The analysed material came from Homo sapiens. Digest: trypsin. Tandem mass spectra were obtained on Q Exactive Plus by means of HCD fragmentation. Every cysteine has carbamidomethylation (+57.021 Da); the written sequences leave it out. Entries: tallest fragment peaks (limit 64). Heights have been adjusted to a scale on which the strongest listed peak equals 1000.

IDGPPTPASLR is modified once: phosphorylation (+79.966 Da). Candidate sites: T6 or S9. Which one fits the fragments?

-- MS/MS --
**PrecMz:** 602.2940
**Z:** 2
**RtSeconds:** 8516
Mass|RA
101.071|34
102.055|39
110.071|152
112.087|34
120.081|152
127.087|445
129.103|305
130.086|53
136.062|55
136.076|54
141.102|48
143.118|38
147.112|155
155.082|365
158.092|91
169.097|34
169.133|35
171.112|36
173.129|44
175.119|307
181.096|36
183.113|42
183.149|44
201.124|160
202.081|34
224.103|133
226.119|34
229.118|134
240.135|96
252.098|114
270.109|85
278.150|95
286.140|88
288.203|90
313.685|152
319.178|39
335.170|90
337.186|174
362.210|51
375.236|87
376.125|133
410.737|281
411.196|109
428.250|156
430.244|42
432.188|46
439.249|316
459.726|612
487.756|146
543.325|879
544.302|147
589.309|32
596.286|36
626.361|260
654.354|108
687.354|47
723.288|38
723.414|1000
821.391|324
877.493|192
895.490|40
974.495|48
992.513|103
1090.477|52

The evidence from y3 at 375.236 and y5 at 543.325 fits T6 and not S9. The site is T6: IDGPPT[Phospho]PASLR.

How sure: 0.99
Explained peaks:
175.119	y1
288.203	y2
375.236	y3
543.325	y5
821.391	y7
411.196	y7++
459.726	y8++
229.118	b2
286.140	b3
158.092	y1-NH3
626.361	y6-H3PO4
313.685	y6-H3PO4++
723.414	y7-H3PO4
362.210	y7-H3PO4++
410.737	y8-H3PO4++
877.493	y9-H3PO4
439.249	y9-H3PO4++
992.513	y10-H3PO4
201.124	a2
127.087	internal-GP-CO
141.102	internal-PA-CO
155.082	internal-GP
169.097	internal-PA
270.109	internal-DGP
376.125	internal-PPT[Phospho]
112.087	imm. R-NH3